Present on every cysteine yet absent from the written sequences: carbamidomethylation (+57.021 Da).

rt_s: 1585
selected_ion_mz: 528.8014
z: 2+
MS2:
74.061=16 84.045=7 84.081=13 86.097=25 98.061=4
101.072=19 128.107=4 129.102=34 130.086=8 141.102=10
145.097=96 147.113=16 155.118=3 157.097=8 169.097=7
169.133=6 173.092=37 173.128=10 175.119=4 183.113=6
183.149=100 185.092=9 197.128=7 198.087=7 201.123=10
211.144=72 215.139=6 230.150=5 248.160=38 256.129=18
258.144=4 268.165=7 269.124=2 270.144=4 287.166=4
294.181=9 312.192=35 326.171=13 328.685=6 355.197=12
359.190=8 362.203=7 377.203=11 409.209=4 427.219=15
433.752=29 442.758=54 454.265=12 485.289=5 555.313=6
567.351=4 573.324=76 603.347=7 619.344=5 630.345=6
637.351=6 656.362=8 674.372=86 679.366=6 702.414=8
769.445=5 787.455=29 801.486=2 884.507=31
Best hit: TAPLTPVETK
ID confidence: 0.99
Modifications: none | Elemental formula: C47H81N11O16 | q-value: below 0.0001 | Observed mass: 1055.588 Da | Residues whose order the peaks leave open: T1-A2, P6-V7
Matched peaks:
m/z 74.061: a1
m/z 84.045: immonium E-H2O
m/z 84.081: immonium K-NH3
m/z 86.097: immonium L/I
m/z 129.102: y1-H2O
m/z 130.086: y1-NH3
m/z 141.102: AP-CO internal
m/z 145.097: a2
m/z 147.113: y1
m/z 169.097: AP internal
m/z 169.133: PV-CO internal
m/z 173.092: b2
m/z 183.149: PL-CO internal
m/z 197.128: PV internal
m/z 211.144: PL internal
m/z 215.139: LT internal
m/z 230.150: y2-H2O
m/z 248.160: y2
m/z 270.144: b3
m/z 287.166: y5^2
m/z 294.181: PLT-H2O internal
m/z 312.192: PLT internal
m/z 326.171: PVE internal
m/z 328.685: y6-H2O^2
m/z 359.190: y3-H2O
m/z 377.203: y3
m/z 427.219: TPVE internal
m/z 433.752: y8-H2O^2
m/z 442.758: y8^2
m/z 555.313: y5-H2O
m/z 573.324: y5
m/z 637.351: PLTPVE internal
m/z 656.362: y6-H2O
m/z 674.372: y6
m/z 769.445: y7-H2O
m/z 787.455: y7
m/z 884.507: y8

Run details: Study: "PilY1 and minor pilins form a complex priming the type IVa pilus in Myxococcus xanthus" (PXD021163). Taxon: Myxococcus xanthus DK 1622. Sample conditions: strain: DK1622 derivative. Digestion: trypsin. Instrument: Q Exactive.